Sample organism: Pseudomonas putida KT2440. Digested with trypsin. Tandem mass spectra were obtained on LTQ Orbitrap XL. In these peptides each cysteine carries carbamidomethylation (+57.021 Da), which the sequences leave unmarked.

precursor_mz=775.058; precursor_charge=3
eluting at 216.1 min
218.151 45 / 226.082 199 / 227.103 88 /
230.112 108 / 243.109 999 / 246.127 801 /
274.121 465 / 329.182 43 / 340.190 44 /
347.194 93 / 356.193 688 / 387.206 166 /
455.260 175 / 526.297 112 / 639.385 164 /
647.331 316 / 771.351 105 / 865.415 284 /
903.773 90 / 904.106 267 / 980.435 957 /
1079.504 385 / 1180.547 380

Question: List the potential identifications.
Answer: NQLVALFTQQTVDSMSNVEAK, almost certain, 99%

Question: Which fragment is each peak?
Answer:
y2: 218.15
b2-NH3: 226.08
internal TQ: 230.11
b2: 243.11
y3-H2O: 329.18
y3: 347.19
b3: 356.19
b4: 455.26
b5: 526.30
b6: 639.39
y6: 647.33
y8: 865.42
y9: 980.44
y10: 1079.50
y11: 1180.55

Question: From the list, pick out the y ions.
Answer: y2, y3, y6, y8, y9, y10 and y11.

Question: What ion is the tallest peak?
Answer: That's b2 at m/z 243.109, in other words the first 2 residues (NQ), charge 1+.